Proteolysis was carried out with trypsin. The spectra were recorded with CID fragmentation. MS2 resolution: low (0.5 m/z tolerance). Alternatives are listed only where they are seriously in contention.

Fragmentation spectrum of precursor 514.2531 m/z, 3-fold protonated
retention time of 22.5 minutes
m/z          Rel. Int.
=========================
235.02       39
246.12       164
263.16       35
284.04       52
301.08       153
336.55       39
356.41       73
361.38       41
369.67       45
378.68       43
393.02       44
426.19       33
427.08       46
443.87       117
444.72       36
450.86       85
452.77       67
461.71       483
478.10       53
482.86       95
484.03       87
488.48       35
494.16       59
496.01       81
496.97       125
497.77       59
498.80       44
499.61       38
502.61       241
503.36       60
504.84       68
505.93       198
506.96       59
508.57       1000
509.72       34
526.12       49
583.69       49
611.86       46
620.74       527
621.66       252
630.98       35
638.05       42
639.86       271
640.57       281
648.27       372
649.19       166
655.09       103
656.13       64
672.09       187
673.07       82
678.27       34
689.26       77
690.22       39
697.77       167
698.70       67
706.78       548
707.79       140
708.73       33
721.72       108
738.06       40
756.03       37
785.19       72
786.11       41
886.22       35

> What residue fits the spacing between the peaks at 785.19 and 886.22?
The residue mass of threonine (T) is 101.05, which matches the gap of 101.03.

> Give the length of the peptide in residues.
It has 13 residues.

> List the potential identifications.
KGDPQETIC[+57.0215]HEVK
Reliability: 0.99
Other possibilities: none

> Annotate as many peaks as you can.
246.12 → y(2)
284.04 → b(3)-NH3
301.08 → b(3)
378.68 → b(7)^2
443.87 → y(7)^2
494.16 → y(4)-H2O
526.12 → b(5)
583.69 → b(10)^2
620.74 → y(10)^2
648.27 → b(11)^2
655.09 → b(6)
672.09 → y(5)
673.07 → y(5)+i
678.27 → y(11)^2
697.77 → b(12)^2 or y(12)-H2O^2
706.78 → y(12)^2
785.19 → y(6)
786.11 → y(6)+i
886.22 → y(7)

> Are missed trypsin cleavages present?
Yes; the enzyme missed 1, after K1.

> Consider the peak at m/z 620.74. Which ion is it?
It is y(10)^2 at m/z 620.74: the last 10 residues (PQETICHEVK), charge 2+.